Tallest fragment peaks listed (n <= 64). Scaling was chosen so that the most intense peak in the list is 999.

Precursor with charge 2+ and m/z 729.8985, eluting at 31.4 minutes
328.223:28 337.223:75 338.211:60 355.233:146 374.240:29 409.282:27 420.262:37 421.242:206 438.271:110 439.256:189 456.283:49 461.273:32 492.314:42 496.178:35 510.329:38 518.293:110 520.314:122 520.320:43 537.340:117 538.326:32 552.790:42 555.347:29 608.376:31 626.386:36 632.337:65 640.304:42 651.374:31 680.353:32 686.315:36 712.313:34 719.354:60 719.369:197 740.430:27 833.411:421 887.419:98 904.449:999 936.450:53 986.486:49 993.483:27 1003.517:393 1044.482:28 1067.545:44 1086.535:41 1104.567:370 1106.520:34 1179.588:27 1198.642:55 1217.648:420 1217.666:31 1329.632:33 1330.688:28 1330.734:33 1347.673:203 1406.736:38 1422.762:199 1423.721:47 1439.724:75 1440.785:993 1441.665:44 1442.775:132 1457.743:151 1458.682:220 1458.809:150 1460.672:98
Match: QLLTVANSNGSINK (secure, 99%)
Formula: C61H107N19O22 | Cleavages seen: 12 of 13 | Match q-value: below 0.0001 | Species: Chryseobacterium nematophagum | Stretches of unproven order: N13-K14
What each peak is:
| m/z | ion |
|---|---|
| 328.223 | int(LLT) |
| 337.223 | b3-H2O |
| 338.211 | b3-NH3 |
| 355.233 | b3 |
| 374.240 | y3 |
| 438.271 | b4-H2O |
| 439.256 | b4-NH3 |
| 456.283 | b4 |
| 461.273 | y4 |
| 518.293 | y5 |
| 537.340 | b5-H2O |
| 538.326 | b5-NH3 |
| 552.790 | y11^2+ |
| 555.347 | b5 |
| 608.376 | b6-H2O |
| 626.386 | b6 |
| 632.337 | y6 |
| 719.369 | y7 |
| 740.430 | b7 |
| 833.411 | y8 |
| 887.419 | y9-NH3 |
| 904.449 | y9 |
| 986.486 | y10-NH3 |
| 1003.517 | y10 |
| 1067.545 | b11-H2O |
| 1104.567 | y11 |
| 1198.642 | b12 |
| 1217.648 | y12 |
| 1330.734 | y13 |

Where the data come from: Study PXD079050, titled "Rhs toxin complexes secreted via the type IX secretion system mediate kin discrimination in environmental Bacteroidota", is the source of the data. The sample originates from Chryseobacterium nematophagum. Recorded for this sample: material: culture supernatant (secreted proteins); genotype: wild type; time: overnight culture; extract: TCA precipitation. Proteolytic enzyme: trypsin. Acquisition was done on timsTOF HT.